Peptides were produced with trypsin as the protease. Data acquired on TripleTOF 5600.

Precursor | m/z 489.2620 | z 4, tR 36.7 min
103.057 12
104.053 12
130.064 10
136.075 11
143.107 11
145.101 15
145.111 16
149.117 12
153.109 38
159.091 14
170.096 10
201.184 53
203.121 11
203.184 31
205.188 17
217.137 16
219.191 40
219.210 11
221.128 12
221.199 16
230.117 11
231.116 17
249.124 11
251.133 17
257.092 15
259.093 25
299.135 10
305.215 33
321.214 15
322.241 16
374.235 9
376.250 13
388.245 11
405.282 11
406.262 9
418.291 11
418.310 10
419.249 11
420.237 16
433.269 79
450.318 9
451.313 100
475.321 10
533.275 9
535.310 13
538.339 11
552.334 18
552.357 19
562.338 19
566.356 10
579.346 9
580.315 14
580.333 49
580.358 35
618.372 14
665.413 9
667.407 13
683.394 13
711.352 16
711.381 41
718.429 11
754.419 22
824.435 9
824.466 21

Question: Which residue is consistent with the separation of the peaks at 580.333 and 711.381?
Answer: The peaks are 131.048 apart, matching methionine (M) with residue mass 131.040.

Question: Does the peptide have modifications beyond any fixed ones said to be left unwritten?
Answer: Yes, list an iTRAQ 8-plex tag on the N-terminus and an iTRAQ 8-plex tag on K11.

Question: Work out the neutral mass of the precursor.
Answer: It comes to 1953.019 Da, via (m/z − 1.00728) × 4.

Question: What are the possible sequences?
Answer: (+304.21)-QFMIFTQSSEK(+304.21)
Confidence: fairly high
Competing matches: -

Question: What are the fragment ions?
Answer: y1 at 451.313 | b1 at 433.269 | b2 at 580.333 | b3 at 711.381 | y2 at 580.358 | y4 at 754.419 | b4 at 824.466 | b2-H2O at 562.338 | a2 at 552.334 | a3 at 683.394 | imm(M) at 104.053 | a1 at 405.282

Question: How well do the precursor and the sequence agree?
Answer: A theoretical m/z of 489.2696 puts the error at -15.4 ppm.

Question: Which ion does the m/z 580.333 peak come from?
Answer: mz=580.333; ion=b2; description=the first 2 residues (QF), charge 1+

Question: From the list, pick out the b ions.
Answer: b1, b2, b3 and b4.

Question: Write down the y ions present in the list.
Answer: y1, y2 and y4.